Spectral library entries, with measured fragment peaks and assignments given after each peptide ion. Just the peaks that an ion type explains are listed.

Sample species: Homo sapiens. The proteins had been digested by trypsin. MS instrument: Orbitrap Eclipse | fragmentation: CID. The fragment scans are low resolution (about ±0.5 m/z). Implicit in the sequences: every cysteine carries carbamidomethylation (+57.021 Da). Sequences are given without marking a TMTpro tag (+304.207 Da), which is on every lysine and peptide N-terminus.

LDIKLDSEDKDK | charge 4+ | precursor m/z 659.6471
418.40=12 [b1+], 451.38=51 [y1+], 499.86=70 [y3++], 533.42=64 [b2+],
566.43=14 [y2+], 665.51=12 [y6++], 701.86=81 [y10+++], 723.03=17 [y7++],
729.18=63 [b11+++], 761.96=13 [b8++], 779.51=21 [y8++], 819.75=100 [b9++]
Match confidence: 99%

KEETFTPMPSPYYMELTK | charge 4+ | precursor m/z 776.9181
451.46=92 [y1+], 452.45=10 [y1+ isotope], 552.51=100 [y2+], 553.46=17 [y2+ isotope],
622.63=17 [b5++], 647.58=13 [y3-H2O+], 665.63=31 [y3+], 666.61=11 [y3+ isotope],
673.23=93 [b6++], 718.45=7 [y9++], 721.70=8 [b7++], 787.10=71 [b8++],
794.66=10 [y4+], 879.13=55 [b10++], 907.65=4 [y5-H2O+], 925.71=3 [y5+],
1009.46=69 [b12++], 1090.67=26 [b13++], 1096.64=8 [b4+], 1097.60=6 [b4+ isotope],
1156.49=15 [b14++], 1221.11=22 [b15++]
Match confidence: 99%

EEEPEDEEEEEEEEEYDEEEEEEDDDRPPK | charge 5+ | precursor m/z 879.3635
323.50=20 [y3++], 434.32=18 [b1+ or y1-NH3+], 451.48=14 [y1+], 548.49=21 [y2+],
563.33=16 [b2+], 574.03=45 [y7++], 638.66=79 [y8++], 692.48=100 [b3+],
693.59=31 [b3+ isotope], 703.13=69 [y9++], 767.64=26 [y10++], 832.21=49 [y11++],
840.03=54 [b11++], 1018.89=41 [y14++], 1033.62=20 [b6+ or b14++], 1034.82=30 [y22+++],
1293.83=15 [y18++]
Match confidence: 99%